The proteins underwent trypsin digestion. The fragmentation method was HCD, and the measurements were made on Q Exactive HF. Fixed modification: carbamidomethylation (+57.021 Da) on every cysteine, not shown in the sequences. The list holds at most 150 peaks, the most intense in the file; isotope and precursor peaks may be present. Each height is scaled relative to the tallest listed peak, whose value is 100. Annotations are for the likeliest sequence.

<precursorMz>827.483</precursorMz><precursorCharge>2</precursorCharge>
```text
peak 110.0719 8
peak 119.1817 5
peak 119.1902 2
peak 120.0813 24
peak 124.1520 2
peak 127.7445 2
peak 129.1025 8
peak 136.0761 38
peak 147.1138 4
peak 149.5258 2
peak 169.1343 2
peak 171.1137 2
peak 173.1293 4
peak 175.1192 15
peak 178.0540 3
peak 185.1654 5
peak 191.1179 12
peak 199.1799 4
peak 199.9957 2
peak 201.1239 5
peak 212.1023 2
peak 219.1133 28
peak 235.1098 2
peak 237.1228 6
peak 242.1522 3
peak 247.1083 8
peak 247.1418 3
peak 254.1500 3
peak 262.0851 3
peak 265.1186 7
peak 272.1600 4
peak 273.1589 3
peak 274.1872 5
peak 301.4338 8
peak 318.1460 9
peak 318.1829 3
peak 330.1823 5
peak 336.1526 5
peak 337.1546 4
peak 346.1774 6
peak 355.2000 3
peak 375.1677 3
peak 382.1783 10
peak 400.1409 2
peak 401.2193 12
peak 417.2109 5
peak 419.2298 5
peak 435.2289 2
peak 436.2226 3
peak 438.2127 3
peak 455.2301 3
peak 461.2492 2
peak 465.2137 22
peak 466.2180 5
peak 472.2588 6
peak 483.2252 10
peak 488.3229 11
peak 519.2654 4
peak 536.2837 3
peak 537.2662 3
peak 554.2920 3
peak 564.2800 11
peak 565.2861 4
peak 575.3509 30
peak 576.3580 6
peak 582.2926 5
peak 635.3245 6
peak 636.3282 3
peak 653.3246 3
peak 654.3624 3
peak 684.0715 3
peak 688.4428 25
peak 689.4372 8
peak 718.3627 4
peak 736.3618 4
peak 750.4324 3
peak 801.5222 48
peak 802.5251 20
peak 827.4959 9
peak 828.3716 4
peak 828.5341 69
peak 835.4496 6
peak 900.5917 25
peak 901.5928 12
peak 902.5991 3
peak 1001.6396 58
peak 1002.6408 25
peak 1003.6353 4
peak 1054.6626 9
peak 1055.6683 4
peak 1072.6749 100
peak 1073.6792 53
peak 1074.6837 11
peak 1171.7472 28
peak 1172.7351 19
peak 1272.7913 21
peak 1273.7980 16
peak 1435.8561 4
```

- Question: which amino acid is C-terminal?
  That is arginine (R).

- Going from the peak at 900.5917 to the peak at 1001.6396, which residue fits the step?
  Peak-to-peak difference 101.0479; matches threonine (T), residue mass 101.0477.

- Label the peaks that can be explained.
  m/z 175.12: y1 +R
m/z 274.19: y2 +V
m/z 488.32: y4 +TL
m/z 575.35: y5 +S
m/z 688.44: y6 +L
m/z 801.52: y7 +L
m/z 900.59: y8 +V
m/z 1001.64: y9 +T
m/z 1072.67: y10 +A
m/z 1171.75: y11 +V
m/z 1272.79: y12 +T
m/z 1435.86: y13 +Y
m/z 219.11: b2 +FA
m/z 382.18: b3 +Y
m/z 483.23: b4 +T
m/z 582.29: b5 +V
m/z 653.32: b6 +A
m/z 1054.66: y10-H2O
m/z 465.21: b4-H2O
m/z 564.28: b5-H2O
m/z 635.32: b6-H2O
m/z 736.36: b7-H2O
m/z 191.12: a2
m/z 455.23: a4
m/z 171.11: VA internal
m/z 173.13: TV-CO internal
m/z 201.12: TV internal
m/z 235.11: AY internal
m/z 237.12: YT-CO internal
m/z 247.11: YT-H2O internal
m/z 254.15: TVA-H2O internal
m/z 265.12: YT internal
m/z 272.16: TVA internal
m/z 120.08: imm(F)
m/z 136.08: imm(Y)
m/z 466.22: b4-H2O iso1
m/z 565.29: b5-H2O iso1
m/z 576.36: y5 iso1
m/z 636.33: b6-H2O iso1
m/z 802.53: y7 iso1
m/z 901.59: y8 iso1
m/z 902.60: y8 iso2
m/z 1002.64: y9 iso1
m/z 1003.64: y9 iso2
m/z 1055.67: y10-H2O iso1
m/z 1073.68: y10 iso1
m/z 1074.68: y10 iso2
m/z 1273.80: y12 iso1

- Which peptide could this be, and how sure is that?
  1. FAYTVATVLLSTLVR (99%)